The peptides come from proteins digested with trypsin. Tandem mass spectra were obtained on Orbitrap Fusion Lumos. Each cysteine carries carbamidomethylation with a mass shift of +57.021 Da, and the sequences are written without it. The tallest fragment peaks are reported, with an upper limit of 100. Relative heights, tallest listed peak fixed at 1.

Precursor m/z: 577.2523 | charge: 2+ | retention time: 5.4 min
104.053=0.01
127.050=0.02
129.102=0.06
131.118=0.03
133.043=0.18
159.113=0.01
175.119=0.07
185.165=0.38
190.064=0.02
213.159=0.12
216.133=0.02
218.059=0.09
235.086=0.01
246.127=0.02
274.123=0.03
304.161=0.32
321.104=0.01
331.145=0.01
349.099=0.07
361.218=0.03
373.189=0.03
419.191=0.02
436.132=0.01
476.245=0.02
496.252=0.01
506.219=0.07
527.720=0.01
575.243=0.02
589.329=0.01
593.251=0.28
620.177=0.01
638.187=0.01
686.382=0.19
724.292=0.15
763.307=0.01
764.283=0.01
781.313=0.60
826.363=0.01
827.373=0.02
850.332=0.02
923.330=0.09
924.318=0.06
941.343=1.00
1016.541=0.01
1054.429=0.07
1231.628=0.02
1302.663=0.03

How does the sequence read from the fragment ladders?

For the precursor at m/z 577.2523 in charge state 2+, the neutral mass is 1152.490 Da.

Beginning at water plus a proton (19.018), read the y ions from the C-terminus:
y1 175.119: +156.101 = R
y2 304.161: +129.042 = E
y3 419.191: +115.030 = D
y4 506.219: +87.028 = S
y5 593.251: +87.032 = S
y6 724.292: +131.041 = M
y7 781.313: +57.021 = G
y8 941.343: +160.030 = C(+57.02)
y9 1054.429: +113.086 = L/I
The last y ion falls 99.07 short of MH+, which corresponds to V

Reading the b ions from the N-terminus, with a proton (1.007) as the start:
b2 213.159: +212.152 = maybe L/I + V; order not shown
b3 373.189: +160.030 = C(+57.02)

The assignment is VLCGMSSDER, and calculation gives its mass as 1152.490 Da. Note that the steps do not separate L from I.

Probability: 0.99
Peaks accounted for: 941.343 is y8, 781.313 is y7, 185.165 is a2, 304.161 is y2, 593.251 is y5, 133.043 is imm(C(cam)), 724.292 is y6, 213.159 is b2, 923.330 is y8-H2O, 218.059 is int. CG, 1054.429 is y9, 349.099 is int. CGM, 175.119 is y1, 506.219 is y4, 924.318 is y8-NH3, 274.123 is int. LC, 373.189 is b3, 575.243 is y5-H2O, 419.191 is y3, 190.064 is int. CG-CO, 246.127 is int. LC-CO, 331.145 is int. LCG, 104.053 is imm(M), 764.283 is y7-NH3, 763.307 is y7-H2O, 436.132 is int. CGMS, 527.720 is y9 2+